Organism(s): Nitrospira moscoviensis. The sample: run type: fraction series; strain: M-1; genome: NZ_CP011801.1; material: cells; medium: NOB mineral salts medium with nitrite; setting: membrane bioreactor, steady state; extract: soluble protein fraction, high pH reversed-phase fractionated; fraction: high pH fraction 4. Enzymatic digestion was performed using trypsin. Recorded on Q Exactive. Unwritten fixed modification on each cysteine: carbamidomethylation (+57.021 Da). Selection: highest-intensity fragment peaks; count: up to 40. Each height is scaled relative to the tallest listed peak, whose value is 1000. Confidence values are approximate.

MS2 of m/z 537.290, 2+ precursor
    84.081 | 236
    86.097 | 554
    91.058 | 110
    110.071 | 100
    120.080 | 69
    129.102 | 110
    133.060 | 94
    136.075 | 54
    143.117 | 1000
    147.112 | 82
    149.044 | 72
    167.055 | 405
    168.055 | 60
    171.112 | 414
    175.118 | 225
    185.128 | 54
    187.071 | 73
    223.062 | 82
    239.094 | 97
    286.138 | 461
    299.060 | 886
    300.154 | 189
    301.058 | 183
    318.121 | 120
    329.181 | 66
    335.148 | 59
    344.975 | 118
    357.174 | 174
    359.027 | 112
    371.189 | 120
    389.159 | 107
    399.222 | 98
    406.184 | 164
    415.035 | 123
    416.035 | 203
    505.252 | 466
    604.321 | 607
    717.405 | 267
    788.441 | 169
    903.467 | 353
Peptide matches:
1) AVDALVVACR - 99%
Modified residues: only the fixed ones
Backbone bonds with an ion: 8 of 9
Protein match: HEAT repeat domain-containing protein (NITMOv2_4500, A0A0K2GJ22)
Protein positions: 127-136
Taxon: Nitrospira moscoviensis
Precursor neutral mass: 1072.565 Da
Residues the ladder does not order: A1-V2
Peak labels: 175.118: y1, 335.148: y2, 406.184: y3, 505.252: y4, 604.321: y5, 717.405: y6, 788.441: y7, 903.467: y8, 171.112: b2, 286.138: b3, 357.174: b4, 318.121: y2-NH3, 389.159: y3-NH3, 143.117: a2, 329.181: a4, 185.128: internal AL, 187.071: internal DA, 300.154: internal DAL, 399.222: internal VDAL, 86.097: imm. L/I